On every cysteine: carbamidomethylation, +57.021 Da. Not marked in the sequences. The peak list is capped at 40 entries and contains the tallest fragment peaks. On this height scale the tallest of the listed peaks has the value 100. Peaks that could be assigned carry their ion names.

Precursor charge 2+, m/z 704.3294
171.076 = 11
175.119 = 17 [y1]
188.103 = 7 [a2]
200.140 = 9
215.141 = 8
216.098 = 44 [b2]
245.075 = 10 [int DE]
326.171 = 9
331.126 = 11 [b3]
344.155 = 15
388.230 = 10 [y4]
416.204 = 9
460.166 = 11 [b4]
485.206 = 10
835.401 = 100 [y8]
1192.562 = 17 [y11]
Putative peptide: NTDEIGFNEGGVR
How sure: 0.99
PTMs: none | Bond coverage: 6 of 12 | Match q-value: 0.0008 | Neutral mass: 1406.644 Da | Residues the ladder does not order: N1-T2, G6-E9, G10-V12

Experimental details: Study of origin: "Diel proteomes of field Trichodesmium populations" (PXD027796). The sample: organism: Trichodesmium; material: colonies of mixed morphology; setting: open ocean surface, subtropical Atlantic; extract: SDS protein extract, tryptic digest. The digestion used trypsin. The mass spectrometer was Q Exactive HF.